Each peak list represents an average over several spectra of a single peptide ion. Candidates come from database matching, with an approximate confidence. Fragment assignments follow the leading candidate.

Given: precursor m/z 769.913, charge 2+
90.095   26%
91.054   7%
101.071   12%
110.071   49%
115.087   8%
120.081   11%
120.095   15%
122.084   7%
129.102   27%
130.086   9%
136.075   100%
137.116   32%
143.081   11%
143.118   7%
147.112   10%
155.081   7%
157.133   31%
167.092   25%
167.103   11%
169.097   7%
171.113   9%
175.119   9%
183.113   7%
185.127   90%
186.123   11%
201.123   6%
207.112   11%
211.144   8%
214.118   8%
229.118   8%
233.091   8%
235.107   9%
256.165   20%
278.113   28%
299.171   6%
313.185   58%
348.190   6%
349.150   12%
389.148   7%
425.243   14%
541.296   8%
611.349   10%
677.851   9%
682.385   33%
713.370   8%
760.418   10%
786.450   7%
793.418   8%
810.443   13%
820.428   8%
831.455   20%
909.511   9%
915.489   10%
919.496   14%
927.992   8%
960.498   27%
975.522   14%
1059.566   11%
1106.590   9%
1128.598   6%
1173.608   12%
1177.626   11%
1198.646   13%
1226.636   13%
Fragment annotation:
313.185: y2 +QR(+10)
541.296: y4 +VE
425.243: y7++ +AAR(+10)
713.370: y12++
185.127: b2 +IA
348.190: b3 +Y
1226.636: b11
677.851: b12++ +Q
157.133: a2
1198.646: a11
115.087: int AA-CO
143.081: int AA
186.123: int NV-CO
201.123: int VE-CO
207.112: int AY-CO
214.118: int NV
229.118: int VE
235.107: int AY
278.113: int YN
349.150: int AYN
101.071: imm(Q)
136.075: imm(Y)
Plausible peptides:
1) IAYNVEAAR(+10)VEQR(+10): 0.99
Modified residues: a heavy SILAC label on R9 and a heavy SILAC label on R13; Monoisotopic mass: 1537.8116 Da; Matched intensity: 46%; From protein: DNA-directed RNA polymerase subunit alpha (rpoA, P0A7Z4); Organism: Escherichia coli; Residues whose order the peaks leave open: N4-E6, A7-R9, V10-E11

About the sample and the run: Sample origin: Escherichia coli. The method of fragmentation was HCD.